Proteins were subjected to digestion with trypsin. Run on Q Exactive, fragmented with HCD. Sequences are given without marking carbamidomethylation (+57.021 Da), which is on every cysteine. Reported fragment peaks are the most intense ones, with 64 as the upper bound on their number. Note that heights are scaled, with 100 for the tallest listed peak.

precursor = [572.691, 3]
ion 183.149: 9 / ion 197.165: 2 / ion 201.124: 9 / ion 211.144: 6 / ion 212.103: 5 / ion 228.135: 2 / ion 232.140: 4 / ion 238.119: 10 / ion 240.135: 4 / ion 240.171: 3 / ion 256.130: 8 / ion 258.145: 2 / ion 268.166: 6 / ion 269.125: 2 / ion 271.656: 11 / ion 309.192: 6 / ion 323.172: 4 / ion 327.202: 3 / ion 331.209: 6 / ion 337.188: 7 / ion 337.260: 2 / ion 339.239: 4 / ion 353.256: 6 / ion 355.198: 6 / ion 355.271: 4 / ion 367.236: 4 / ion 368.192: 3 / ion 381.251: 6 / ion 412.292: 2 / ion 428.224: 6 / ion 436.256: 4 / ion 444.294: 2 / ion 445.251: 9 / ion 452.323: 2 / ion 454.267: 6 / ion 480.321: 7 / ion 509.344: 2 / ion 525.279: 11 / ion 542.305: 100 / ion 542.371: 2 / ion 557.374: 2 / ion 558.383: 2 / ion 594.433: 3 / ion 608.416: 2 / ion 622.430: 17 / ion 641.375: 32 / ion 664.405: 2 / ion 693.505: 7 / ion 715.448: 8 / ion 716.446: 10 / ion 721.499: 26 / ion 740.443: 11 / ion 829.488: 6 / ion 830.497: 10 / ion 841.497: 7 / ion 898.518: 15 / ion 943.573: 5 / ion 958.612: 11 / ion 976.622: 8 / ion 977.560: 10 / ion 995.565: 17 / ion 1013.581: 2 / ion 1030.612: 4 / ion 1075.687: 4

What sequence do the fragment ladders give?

Precursor record: m/z 572.691 | charge 3+ | neutral mass 1715.051 Da.

y series read C-terminus first; origin at water plus a proton (19.018):
y 331.209: +312.191 = a mass that would fit R + R
y 445.251: +114.042 = N
y 542.305: +97.054 = P
y 641.375: +99.070 = V
y 740.443: +99.068 = V
y 841.497: +101.054 = T
y 898.518: +57.021 = G
y 995.565: +97.047 = P
Remaining mass between the last y ion and MH+: 720.49 = a gap, left open

b ladder, starting at 1.007 for a proton, read from the N-terminus:
b 355.271: +354.264 = a gap, left open
b 412.292: +57.021 = G
b 509.344: +97.052 = P
b 622.430: +113.086 = L/I
b 721.499: +99.069 = V
b 976.622: +255.123 = a gap, left open
b 1075.687: +99.065 = V

Reading, N- to C-terminus: (354.264 Da)GPLVPGTVVPN(312.191 Da) (unresolved stretches are given as masses). Any L could be I.

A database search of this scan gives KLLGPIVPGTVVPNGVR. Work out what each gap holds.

354.264: KLL, 354.263 by calculation
312.191: GVR, 312.191 by calculation
The whole peptide comes to 1715.046 Da, against 1715.051 measured.

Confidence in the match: 99%
What each peak is:
- 183.15: PI-CO internal
- 201.12: TV internal
- 211.14: PI internal
- 212.10: PN internal
- 238.12: PGT-H2O internal
- 240.14: GTV-H2O internal
- 256.13: PGT internal
- 258.15: GTV internal
- 268.17: LGP internal
- 269.13: PNG internal
- 271.66: y5²⁺
- 331.21: y3
- 337.26: b3-H2O
- 355.20: VPGT internal
- 355.27: b3
- 367.24: GPIV internal
- 368.19: VPNG internal
- 381.25: LLGP internal
- 412.29: b4
- 428.22: y4-NH3
- 445.25: y4
- 454.27: PGTVV internal
- 509.34: b5
- 525.28: y5-NH3
- 542.31: y5
- 594.43: a6
- 622.43: b6
- 641.38: y6
- 693.51: a7
- 721.50: b7
- 740.44: y7
- 841.50: y8
- 898.52: y9
- 958.61: b10-H2O
- 976.62: b10
- 977.56: y10-H2O
- 995.57: y10
- 1075.69: b11